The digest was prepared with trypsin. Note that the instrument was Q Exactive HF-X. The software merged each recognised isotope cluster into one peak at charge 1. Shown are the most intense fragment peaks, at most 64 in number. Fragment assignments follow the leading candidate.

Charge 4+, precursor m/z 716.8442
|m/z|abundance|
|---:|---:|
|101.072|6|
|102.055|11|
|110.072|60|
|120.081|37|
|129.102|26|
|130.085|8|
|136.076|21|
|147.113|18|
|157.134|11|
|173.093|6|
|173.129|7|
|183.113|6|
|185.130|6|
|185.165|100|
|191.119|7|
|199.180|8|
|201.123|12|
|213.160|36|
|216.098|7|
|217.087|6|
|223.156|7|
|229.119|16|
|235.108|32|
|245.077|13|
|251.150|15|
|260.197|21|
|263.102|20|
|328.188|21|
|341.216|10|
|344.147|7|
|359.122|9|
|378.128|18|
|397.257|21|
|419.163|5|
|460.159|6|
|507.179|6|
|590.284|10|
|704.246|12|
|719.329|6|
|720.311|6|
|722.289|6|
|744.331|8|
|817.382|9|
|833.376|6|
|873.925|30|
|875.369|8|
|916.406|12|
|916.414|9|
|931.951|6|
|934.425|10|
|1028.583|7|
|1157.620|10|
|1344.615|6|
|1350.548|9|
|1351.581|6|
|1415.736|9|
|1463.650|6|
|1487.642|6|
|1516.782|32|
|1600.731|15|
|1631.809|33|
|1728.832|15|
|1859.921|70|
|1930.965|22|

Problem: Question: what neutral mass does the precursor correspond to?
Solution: The expression (m/z − 1.00728) × 4 evaluates to 2863.348 Da.

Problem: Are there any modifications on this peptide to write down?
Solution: Nope.

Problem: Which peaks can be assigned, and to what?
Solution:
- y(1) +K, 147.113
- y(2) +L, 260.197
- y(3) +H, 397.257
- y(11), 1415.736
- y(12) +T, 1516.782
- y(13) +D, 1631.809
- y(14)++ +D, 873.925
- y(15) +L, 1859.921
- y(16) +A, 1930.965
- b(2) +VI, 213.160
- b(3) +D, 328.188
- b(5) +FD, 590.284
- b(6) +E, 719.329
- b(7) +N, 833.376
- b(8) +T, 934.425
- y(1)-H2O, 129.102
- y(1)-NH3, 130.085
- y(14)-H2O, 1728.832
- b(8)-H2O, 916.406
- a(2), 185.165
- internal AL-CO, 157.134
- internal TA, 173.093
- internal AL, 185.130
- internal ID-CO, 201.123
- internal NT, 216.098
- internal LH-CO, 223.156
- internal ID, 229.119
- internal SF, 235.108
- internal DE, 245.077
- internal LH, 251.150
- internal DF, 263.102
- internal LDD, 344.147
- internal DEN, 359.122
- internal DFD, 378.128
- imm(Q), 101.072
- imm(E), 102.055
- imm(H), 110.072
- imm(F), 120.081

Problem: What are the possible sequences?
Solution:
1) VIDFDENTALDDTEEESFRQLHLK, 99%

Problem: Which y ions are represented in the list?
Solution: y1, y2, y3, y11, y12, y13, y14, y15 and y16.

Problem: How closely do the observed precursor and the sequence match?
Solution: Error in ppm: -1.2 (calculated m/z 716.8451).